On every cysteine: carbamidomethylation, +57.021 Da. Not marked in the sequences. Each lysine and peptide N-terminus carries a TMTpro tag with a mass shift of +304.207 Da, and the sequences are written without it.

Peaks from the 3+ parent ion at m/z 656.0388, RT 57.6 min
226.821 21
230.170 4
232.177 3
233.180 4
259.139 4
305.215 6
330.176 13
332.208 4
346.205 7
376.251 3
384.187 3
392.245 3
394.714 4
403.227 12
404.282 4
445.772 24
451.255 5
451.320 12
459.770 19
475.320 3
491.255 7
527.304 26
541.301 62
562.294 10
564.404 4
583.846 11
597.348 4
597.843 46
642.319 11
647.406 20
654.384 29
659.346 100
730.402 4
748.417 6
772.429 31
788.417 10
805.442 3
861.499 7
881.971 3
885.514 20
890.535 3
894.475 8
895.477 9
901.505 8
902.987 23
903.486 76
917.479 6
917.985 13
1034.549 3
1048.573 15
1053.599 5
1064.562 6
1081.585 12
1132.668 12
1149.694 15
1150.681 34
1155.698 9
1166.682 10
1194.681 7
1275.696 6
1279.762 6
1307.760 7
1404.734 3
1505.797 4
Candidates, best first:
* RTENLYILPASQTR	very high, 99%
Elemental formula: C80[13C]7H145N23[15N]2O26 | Monoisotopic mass: 1965.0968 Da | Precursor error: -1.1 ppm | Explained intensity: 56% | Bonds covered: 10 of 13 | Measured neutral mass: 1965.095 Da
Matched peaks: 259.139 -> y2-NH3, 305.215 -> intact tag, 330.176 -> y6(2+), 346.205 -> b3(2+), 384.187 -> int PASQ, 394.714 -> b4-NH3(2+), 403.227 -> b4(2+), 451.255 -> b5-NH3(2+), 459.770 -> b5(2+), 491.255 -> y4, 541.301 -> b6(2+), 562.294 -> y5, 597.843 -> b7(2+), 642.319 -> y6-NH3, 654.384 -> b8(2+), 659.346 -> y6, 772.429 -> y7, 788.417 -> b4-NH3, 805.442 -> b4, 885.514 -> y8, 901.505 -> b5-NH3, 1048.573 -> y9, 1053.599 -> a6, 1064.562 -> b6-NH3, 1081.585 -> b6, 1166.682 -> a7, 1194.681 -> b7, 1275.696 -> y11, 1279.762 -> a8, 1307.760 -> b8, 1404.734 -> y12, 1505.797 -> y13

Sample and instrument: Protease used: trypsin. These spectra were measured on Orbitrap Fusion Lumos.